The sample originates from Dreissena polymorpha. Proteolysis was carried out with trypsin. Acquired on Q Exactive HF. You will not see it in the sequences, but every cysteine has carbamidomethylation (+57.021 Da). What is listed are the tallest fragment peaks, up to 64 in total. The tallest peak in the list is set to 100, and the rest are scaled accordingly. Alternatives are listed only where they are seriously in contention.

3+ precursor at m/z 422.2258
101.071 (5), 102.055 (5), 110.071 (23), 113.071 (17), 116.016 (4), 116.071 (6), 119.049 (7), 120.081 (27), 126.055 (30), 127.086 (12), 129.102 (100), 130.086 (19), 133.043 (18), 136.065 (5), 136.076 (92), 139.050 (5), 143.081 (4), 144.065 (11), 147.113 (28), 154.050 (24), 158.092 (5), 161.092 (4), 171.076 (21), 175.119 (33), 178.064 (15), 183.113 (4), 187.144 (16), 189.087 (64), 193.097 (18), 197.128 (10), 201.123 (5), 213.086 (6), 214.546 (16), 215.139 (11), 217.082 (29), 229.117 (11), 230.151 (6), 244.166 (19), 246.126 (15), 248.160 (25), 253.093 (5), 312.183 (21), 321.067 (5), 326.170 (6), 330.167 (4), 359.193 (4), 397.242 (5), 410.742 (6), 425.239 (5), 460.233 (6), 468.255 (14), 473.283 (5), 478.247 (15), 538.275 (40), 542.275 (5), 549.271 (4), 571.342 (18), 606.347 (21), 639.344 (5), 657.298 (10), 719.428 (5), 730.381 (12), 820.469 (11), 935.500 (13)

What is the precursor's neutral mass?
The calculation (m/z − 1.00728) × 3 returns 1263.656 Da.

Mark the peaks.
y1 +K (147.113), y2 +T (248.160), y4 +TE (478.247), y5 +K (606.347), y6 +I (719.428), y7 +T (820.469), y7(2+) (410.742), y8 +D (935.500), y8(2+) (468.255), b2 +SE (217.082), b3 +I (330.167), y1-H2O (129.102), y1-NH3 (130.086), y2-H2O (230.151), y2-NH3(2+) (116.071), y3-H2O (359.193), a2 (189.087), immonium E (102.055)

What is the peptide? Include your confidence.
SEIDTIKTETK
Conf.: confident
Also possible: none close

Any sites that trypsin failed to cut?
The enzyme failed to cut after K7, giving a count of 1.

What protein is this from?
Fibrinogen C-terminal domain-containing protein (DPMN_145211, A0A9D4J139), residues 187 to 197 (other genes whose proteins hold it: 1).